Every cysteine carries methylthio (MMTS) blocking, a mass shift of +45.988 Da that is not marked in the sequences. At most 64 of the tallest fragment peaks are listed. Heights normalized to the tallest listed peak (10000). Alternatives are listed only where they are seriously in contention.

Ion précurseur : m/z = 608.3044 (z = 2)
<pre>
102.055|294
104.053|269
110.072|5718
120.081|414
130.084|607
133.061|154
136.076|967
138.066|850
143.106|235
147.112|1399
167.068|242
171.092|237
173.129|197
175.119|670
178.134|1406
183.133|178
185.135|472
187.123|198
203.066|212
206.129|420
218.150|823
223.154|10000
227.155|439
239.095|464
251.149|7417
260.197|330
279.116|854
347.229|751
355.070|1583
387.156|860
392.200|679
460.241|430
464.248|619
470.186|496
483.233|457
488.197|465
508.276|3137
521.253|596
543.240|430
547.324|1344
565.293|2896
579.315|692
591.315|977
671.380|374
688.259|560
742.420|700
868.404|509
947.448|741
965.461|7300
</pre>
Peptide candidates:
1) HLPSSDTMSLK - 99%
Modifications: none; Theoretical neutral mass: 1214.5965 Da; Error: -1.9 ppm; Intensity explained: 58%; Bond coverage: 6 of 10; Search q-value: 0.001; Residues the ladder does not order: H1-L2, S4-D6, T7-M8
Explained peaks:
a2: 223.154
b2: 251.149
y9: 965.461
imm(H): 110.072
y1: 147.112
y3: 347.229
y9-H2O: 947.448
y5: 579.315
y8: 868.404
int. PSSDT: 488.197
y9^2+: 483.233
y2: 260.197
imm(M): 104.053
int. SD: 203.066

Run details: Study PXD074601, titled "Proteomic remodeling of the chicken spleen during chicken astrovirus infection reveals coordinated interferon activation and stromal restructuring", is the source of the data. The origin of the sample is Gallus gallus. Sample details: strain: specific-pathogen-free White Leghorn; material: spleen; time: 4 days post-infection. Proteins were proteolysed with trypsin. Instrument for these spectra: Q Exactive.